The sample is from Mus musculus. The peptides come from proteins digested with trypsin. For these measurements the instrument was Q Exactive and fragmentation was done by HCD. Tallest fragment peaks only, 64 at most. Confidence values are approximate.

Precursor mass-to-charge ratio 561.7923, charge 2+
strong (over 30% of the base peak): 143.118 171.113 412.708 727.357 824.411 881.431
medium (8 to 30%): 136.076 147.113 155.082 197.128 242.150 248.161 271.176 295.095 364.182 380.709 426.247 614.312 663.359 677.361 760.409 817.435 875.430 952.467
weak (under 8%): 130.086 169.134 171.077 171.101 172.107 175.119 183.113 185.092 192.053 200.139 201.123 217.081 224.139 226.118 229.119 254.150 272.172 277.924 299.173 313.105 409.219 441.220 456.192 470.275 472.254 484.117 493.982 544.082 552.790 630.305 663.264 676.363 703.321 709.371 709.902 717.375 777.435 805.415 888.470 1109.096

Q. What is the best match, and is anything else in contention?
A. GLAGPPGM(ox)PGPR
Conf.: firm

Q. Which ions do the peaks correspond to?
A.
| m/z | ion |
|---|---|
| 143.118 | a2 |
| 155.082 | GP internal |
| 171.113 | b2 |
| 175.119 | y1 |
| 224.139 | b3-18 |
| 226.118 | AGP internal |
| 242.150 | b3 |
| 271.176 | a4 |
| 272.172 | y2 |
| 299.173 | b4 |
| 364.182 | y7^2 |
| 380.709 | y8-64^2 |
| 409.219 | y4-17 |
| 412.708 | y8^2 |
| 426.247 | y4 |
| 441.220 | y9^2 |
| 456.192 | PGM(ox)PG internal |
| 552.790 | parent-18^2 |
| 630.305 | y6 |
| 663.359 | y7-64 |
| 727.357 | y7 |
| 760.409 | y8-64 |
| 817.435 | y9-64 |
| 824.411 | y8 |
| 881.431 | y9 |
| 888.470 | y10-64 |
| 952.467 | y10 |

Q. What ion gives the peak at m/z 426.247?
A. Ion y4 is the peak at m/z 426.247: the last 4 residues (PGPR), charge 1+.

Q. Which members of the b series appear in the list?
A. b2, b3 and b4.